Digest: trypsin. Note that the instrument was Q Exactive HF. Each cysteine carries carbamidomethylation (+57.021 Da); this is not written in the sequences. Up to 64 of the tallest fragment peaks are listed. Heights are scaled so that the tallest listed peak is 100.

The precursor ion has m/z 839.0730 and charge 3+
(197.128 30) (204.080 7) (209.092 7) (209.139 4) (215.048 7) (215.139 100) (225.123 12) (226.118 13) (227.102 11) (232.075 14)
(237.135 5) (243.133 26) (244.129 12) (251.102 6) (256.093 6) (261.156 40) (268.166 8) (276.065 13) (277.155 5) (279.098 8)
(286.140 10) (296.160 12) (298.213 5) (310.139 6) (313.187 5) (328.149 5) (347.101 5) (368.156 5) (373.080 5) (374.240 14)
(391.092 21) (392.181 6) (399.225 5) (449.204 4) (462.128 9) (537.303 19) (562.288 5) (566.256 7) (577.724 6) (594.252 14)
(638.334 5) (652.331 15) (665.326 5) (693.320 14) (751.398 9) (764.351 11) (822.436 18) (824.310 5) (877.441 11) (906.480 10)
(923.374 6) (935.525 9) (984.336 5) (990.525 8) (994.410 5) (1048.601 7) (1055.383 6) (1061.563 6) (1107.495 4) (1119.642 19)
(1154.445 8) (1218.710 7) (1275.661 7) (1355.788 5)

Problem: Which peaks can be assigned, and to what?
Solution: 204.080 [int(AC-CO)] | 209.092 [int(PE-H2O)] | 209.139 [int(HV-CO)] | 215.139 [a2] | 225.123 [b2-H2O] | 227.102 [int(PE)] | 232.075 [int(AC)] | 237.135 [int(HV)] | 243.133 [b2] | 244.129 [y2-NH3] | 251.102 [int(DY-CO)] | 261.156 [y2] | 276.065 [int(CD)] | 277.155 [int(YL)] | 279.098 [int(DY)] | 286.140 [int(AVD)] | 296.160 [b3-H2O] | 298.213 [int(ALI)] | 310.139 [int(PET-H2O)] | 328.149 [int(PET)] | 347.101 [int(ACD)] | 368.156 [int(TEH)] | 374.240 [y3] | 391.092 [int(CDD)] | 392.181 [int(DYL)] | 399.225 [int(IAVD)] | 449.204 [int(AVDY)] | 462.128 [int(ACDD)] | 537.303 [y4] | 594.252 [int(PETEH)] | 652.331 [y5] | 693.320 [int(PETEHV)] | 751.398 [y6] | 822.436 [y7] | 906.480 [y16 2+] | 935.525 [y8] | 1048.601 [y9] | 1119.642 [y10] | 1218.710 [y11]

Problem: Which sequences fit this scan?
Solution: ELACDDPETEHVALIAVDYLNK
Est. probability: 99%

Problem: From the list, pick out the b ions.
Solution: b2.